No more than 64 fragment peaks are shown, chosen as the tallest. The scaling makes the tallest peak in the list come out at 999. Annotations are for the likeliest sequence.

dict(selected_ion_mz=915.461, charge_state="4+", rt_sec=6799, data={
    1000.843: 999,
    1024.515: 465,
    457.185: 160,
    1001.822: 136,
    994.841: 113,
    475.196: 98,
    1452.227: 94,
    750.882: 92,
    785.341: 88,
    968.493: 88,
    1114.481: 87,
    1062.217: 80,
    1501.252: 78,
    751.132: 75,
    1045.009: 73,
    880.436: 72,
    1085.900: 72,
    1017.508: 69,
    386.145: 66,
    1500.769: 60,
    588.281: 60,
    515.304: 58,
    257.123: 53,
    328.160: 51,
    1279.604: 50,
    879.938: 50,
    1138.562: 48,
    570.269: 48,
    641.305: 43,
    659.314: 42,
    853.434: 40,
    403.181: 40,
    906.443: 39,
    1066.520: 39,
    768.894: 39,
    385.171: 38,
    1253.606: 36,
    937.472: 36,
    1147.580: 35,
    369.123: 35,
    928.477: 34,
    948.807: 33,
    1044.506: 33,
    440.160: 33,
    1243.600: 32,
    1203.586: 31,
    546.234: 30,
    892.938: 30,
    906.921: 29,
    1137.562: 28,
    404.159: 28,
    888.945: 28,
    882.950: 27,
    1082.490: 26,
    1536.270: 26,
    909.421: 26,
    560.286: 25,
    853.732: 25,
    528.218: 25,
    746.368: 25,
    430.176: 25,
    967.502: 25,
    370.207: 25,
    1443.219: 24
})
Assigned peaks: y4 515.304, y14++ 888.945, y16++ +KE 1017.508, y19++ +EKD 1203.586, y24++ 1452.227, y24+++ 968.493, y25++ +P 1500.769, y25+++ 1000.843, y26++ +A 1536.270, y26+++ 1024.515, y27+++ +I 1062.217, y28+++ +A 1085.900, y31+++ +GGA 1147.580, b5 404.159, b6 +A 475.196, b7 +I 588.281, b8 +A 659.314, b10 +PP 853.434, b27+++ 967.502, y14-H2O++ 879.938, y14-NH3++ 880.436, y17-NH3++ 1066.520, y24-H2O++ 1443.219, b5-H2O 386.145, b6-H2O 457.185, b7-H2O 570.269, b8-H2O 641.305, a7 560.286, int(GGAA) 257.123
Putative peptide: SMGGAAIAPPTSLVEKDKELPRDFPYEEDSRPR 0.90
Matched intensity: 65%; Bonds covered: 12 of 32; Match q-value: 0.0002; Measured neutral mass: 3657.815 Da

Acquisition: The study's record names Homo sapiens and Mus musculus. Proteolysis: trypsin. Instrument = Q Exactive.